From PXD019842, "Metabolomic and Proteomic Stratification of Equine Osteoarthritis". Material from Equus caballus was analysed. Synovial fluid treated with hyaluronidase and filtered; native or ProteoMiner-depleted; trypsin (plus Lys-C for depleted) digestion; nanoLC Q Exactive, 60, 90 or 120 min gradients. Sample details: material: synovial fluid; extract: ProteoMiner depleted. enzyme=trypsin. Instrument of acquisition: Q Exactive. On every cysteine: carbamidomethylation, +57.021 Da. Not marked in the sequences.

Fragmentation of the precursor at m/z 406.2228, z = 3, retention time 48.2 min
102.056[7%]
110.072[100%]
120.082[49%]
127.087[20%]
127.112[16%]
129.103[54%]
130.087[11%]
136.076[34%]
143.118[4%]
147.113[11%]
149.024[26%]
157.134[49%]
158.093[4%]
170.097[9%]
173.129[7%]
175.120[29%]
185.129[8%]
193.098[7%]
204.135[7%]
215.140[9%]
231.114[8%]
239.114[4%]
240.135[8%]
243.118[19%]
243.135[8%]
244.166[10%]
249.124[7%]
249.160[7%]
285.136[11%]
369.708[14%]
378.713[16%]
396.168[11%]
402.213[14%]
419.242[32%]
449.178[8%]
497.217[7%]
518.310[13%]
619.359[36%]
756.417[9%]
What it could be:
1. ALEFHTVPFR (confident, 99%)
Formula: C58H85N15O14
Calculated mass: 1215.6400 Da
Precursor error: +5.4 ppm
Intensity explained: 59%
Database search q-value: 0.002
Protein's organism: Equus caballus
Order not shown by the fragments: A1-L2, E3-F4, P8-F9
Labelled peaks: imm(E) (102.056), imm(H) (110.072), imm(F) (120.082), a2 (157.134), y1-NH3 (158.093), y1 (175.120), b2 (185.129), internal LE-CO (215.140), internal HT (239.114), internal LE (243.135), internal FH (285.136), y6-H2O^2 (369.708), y6^2 (378.713), y3-NH3 (402.213), y3 (419.242), y4 (518.310), y5 (619.359), y6 (756.417)